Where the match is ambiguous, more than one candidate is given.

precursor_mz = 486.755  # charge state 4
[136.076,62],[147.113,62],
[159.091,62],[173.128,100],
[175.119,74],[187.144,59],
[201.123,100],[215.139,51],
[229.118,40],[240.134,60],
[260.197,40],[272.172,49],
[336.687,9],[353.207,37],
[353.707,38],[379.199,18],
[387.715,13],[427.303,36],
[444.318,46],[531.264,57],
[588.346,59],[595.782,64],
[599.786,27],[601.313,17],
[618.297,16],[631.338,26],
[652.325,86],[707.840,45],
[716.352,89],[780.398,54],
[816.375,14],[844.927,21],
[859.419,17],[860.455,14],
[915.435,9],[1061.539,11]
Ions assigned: 175.12 is y1, 531.26 is y8^2, 595.78 is y9^2, 601.31 is y14^3, 652.33 is y10^2, 707.84 is y11-17^2, 716.35 is y11^2, 780.40 is y12^2, 816.38 is y6-17, 844.93 is y13^2, 915.44 is y7-17
Top hit: AALEKQIEEVNEQMRR
Chance of being right: 99%
Modifications: none | Formula: C80H138N26O28S | Monoisotopic mass: 1942.9895 Da | Explained intensity: 33% | Backbone bonds with an ion: 8 of 15 | Protein's organism: Mus musculus | Measured neutral mass: 1942.991 Da | Residues the ladder does not order: E9-R15

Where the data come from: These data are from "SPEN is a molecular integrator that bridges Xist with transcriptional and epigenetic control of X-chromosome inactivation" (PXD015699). Organism(s): Mus musculus. Sample details: material: nuclear extract; extract: GFP-trap immunoprecipitate. Digestion: trypsin. Instrument: Q Exactive HF-X (fragmentation by HCD).